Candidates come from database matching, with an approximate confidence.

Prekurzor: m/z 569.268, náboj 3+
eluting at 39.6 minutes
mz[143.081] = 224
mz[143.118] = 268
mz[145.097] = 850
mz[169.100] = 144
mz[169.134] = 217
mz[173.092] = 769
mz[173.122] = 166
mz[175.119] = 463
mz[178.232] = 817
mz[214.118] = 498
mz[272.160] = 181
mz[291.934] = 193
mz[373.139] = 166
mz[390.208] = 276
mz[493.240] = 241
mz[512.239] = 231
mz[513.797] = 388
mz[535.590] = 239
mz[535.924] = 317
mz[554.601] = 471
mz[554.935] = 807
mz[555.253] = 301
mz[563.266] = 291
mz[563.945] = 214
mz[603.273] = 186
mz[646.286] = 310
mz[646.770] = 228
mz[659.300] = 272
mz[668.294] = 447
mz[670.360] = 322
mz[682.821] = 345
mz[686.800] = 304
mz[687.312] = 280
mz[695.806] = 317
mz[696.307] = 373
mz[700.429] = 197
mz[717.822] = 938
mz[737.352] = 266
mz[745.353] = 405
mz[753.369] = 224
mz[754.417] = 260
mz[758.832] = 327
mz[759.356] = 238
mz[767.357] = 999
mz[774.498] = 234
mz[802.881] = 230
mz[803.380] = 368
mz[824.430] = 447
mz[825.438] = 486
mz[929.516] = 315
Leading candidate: TAVVTVPAYFNDSQR plus a calcium ion in place of two protons (+37.947 Da), site not determined
How sure: outside chance, 30%
Alternative assignments: none in contention
Measured neutral mass: 1704.782 Da
Assigned peaks: 175.119 (y1) | 390.208 (y3) | 668.294 (y11^2) | 717.822 (y12^2) | 767.357 (y13^2) | 802.881 (y14^2) | 173.092 (b2) | 272.160 (b3) | 758.832 (y13-NH3^2) | 145.097 (a2) | 563.266 (p-H2O^3) | 803.380 (y14^2 iso1)

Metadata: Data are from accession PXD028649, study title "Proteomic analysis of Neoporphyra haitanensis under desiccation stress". Sample: Pyropia haitanensis. Recorded for this sample: material: thalli; treatment: desiccation to 5% relative water content. The sample was digested using trypsin. Instrument: Orbitrap Fusion Lumos, HCD.